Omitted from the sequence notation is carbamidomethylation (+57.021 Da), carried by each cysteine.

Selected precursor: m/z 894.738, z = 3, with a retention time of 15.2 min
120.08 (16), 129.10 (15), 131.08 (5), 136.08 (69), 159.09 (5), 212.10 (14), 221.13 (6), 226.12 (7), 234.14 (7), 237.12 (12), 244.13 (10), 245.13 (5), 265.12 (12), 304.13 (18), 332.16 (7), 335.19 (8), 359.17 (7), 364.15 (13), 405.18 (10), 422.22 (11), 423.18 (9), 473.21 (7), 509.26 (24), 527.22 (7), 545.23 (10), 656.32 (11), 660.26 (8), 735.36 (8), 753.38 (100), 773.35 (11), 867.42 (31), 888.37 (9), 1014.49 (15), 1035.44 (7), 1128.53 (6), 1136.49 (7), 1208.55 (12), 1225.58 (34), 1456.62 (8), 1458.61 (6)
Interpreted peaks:
y2 234.14
y3 335.19
y4 422.22
y5 509.26
y6 656.32
y7 753.38
y8 867.42
y9 1014.49
y10 1128.53
y11 1225.58
b4 423.18
y1-H2O 129.10
y7-H2O 735.36
y11-NH3 1208.55
b3-H2O 304.13
b4-H2O 405.18
a2 131.08
internal PN 212.10
internal TY-CO 237.12
internal DK 244.13
internal PF 245.13
internal TY 265.12
internal PFS 332.16
internal PNF 359.17
internal TFD 364.15
internal YTFD 527.22
internal DKWD 545.23
immonium F 120.08
immonium Y 136.08
immonium W 159.09
Putative peptide: GTYTFDIDKWDDPNFNPFSSTSK (prob. 99%)
Monoisotopic mass: 2681.1922 Da | Intensity explained: 87% | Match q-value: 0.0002 | Stretches of unproven order: G1-T4, F5-D12, S22-K23

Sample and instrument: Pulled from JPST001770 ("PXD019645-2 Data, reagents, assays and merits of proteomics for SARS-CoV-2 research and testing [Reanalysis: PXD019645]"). Proteins were proteolysed with trypsin. The spectra were recorded on Orbitrap Fusion Lumos.